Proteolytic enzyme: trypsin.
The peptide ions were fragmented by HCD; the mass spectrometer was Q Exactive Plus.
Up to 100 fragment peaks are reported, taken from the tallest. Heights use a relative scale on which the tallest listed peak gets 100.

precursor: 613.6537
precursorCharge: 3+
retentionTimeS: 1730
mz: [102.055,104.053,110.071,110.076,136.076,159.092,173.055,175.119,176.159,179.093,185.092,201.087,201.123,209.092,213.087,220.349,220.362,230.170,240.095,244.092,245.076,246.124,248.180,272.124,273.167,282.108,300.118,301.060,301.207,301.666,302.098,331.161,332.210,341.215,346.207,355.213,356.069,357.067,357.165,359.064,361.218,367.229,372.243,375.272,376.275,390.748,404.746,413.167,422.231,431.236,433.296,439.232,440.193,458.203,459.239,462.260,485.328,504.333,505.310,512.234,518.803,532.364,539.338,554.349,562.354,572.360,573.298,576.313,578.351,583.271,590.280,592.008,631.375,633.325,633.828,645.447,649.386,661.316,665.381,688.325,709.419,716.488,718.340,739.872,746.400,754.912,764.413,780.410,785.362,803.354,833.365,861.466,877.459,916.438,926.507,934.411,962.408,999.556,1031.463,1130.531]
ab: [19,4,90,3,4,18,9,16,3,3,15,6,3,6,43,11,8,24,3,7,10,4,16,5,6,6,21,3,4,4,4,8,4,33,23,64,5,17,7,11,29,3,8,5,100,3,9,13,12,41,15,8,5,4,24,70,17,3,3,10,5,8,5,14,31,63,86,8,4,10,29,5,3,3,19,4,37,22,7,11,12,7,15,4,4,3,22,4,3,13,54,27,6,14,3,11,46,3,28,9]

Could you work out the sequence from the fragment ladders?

Precursor m/z = 613.6537, charge = 3+, neutral mass = 1837.939 Da.

The y-ion series, read from the C-terminus, with a start of 19.018 (water plus a proton):
y1 175.119: +156.101 = R
y 361.218: +186.099 = maybe W, or S + V; order not shown
y 573.298: +212.080 = maybe D + P; order not shown
y 688.325: +115.027 = D
y 803.354: +115.029 = D
y 916.438: +113.084 = L/I
y 1031.463: +115.025 = D
y 1130.531: +99.068 = V
What is left from the last y ion to MH+: 708.42 = a gap, left open

b series from the N-terminal end, starting value H+ (1.007):
b1 301.207: +300.200 = A with the terminal +229.16
b2 372.243: +71.036 = A
b3 485.328: +113.085 = L/I
b4 572.360: +87.032 = S
b5 709.419: +137.059 = H

Result: (+229.16)-AALSHVDLDD[gap 212.080][gap 186.099]R, incomplete where a mass is shown. I and L are not distinguished.

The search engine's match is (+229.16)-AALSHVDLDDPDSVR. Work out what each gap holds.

Gap 212.080 -> PD (212.080)
Gap 186.099 -> SV (186.100)
Its calculated mass is 1837.937 Da, and the precursor gives 1837.939.

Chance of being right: 99%
Assignments:
ion	m/z
immonium H	110.071
y1	175.119
cleaved tag	230.170
internal-PDS-H2O	282.108
internal-PDS	300.118
b1	301.207
b5-H2O++	346.207
b5++	355.213
y3	361.218
b2	372.243
b6++	404.746
b7++	462.260
b3	485.328
b8++	518.803
b4-H2O	554.349
b4	572.360
y5	573.298
b9++	576.313
b10++	633.828
y6	688.325
b5	709.419
b12++	739.872
y7	803.354
y8	916.438
y9	1031.463
y10	1130.531